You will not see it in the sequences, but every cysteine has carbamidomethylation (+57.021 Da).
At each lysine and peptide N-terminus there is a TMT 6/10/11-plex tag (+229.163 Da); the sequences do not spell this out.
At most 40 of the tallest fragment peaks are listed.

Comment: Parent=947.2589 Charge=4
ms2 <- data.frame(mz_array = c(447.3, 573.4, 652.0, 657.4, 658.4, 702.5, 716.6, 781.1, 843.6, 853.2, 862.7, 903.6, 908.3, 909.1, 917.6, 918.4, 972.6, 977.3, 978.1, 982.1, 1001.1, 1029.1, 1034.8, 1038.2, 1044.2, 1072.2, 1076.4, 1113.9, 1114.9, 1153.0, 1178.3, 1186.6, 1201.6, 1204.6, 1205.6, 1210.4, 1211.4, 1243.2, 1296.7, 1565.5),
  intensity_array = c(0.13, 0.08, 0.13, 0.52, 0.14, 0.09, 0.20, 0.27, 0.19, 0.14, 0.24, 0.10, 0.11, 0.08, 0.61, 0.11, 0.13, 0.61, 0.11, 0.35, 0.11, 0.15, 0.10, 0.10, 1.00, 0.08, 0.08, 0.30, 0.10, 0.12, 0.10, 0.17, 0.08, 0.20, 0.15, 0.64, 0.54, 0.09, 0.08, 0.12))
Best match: TLEENKEEEGSEPPKAETQEGEPIAK - high, 99%
Molecular formula: C152[13C]16H273N35[15N]4O58 | Calculated mass: 3785.0030 Da | Precursor error: +0.9 ppm | Explained intensity: 68% | Cleavages seen: 13 of 25 | Precursor neutral mass: 3785.006 Da
Fragment assignments: 447.3 y2 | 573.4 b3 | 652.0 b7^2 or y14^3 | 657.4 y4 | 658.4 y4 iso1 | 702.5 b4 | 716.6 b8^2 | 781.1 b9^2 | 843.6 y6 | 853.2 b11^2 | 862.7 b17^3 | 917.6 b12^2 | 972.6 y7 | 977.3 y14^2 | 982.1 b20^3 | 1001.1 b21^3 | 1029.1 y22^3 | 1044.2 b22^3 | 1072.2 y23^3 | 1113.9 y17^2 | 1153.0 y25^3 | 1178.3 y18^2 | 1201.6 y9 | 1565.5 b22^2

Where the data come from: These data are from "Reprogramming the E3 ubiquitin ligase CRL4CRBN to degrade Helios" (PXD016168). Species of origin: Homo sapiens. Conditions of this sample: run type: fraction series; strain: Jurkat; material: cells; health: T-cell acute lymphoblastic leukemia cell line; time: 4 hours; tmt channels: vehicle (DMSO) x3, ALV1 1 µM, ALV2 1 µM; fraction: 2. Protease used: trypsin. The measurements used Orbitrap Fusion Lumos as the mass spectrometer and CID for fragmentation. Low-resolution MS/MS; allow 0.5 m/z on fragment masses.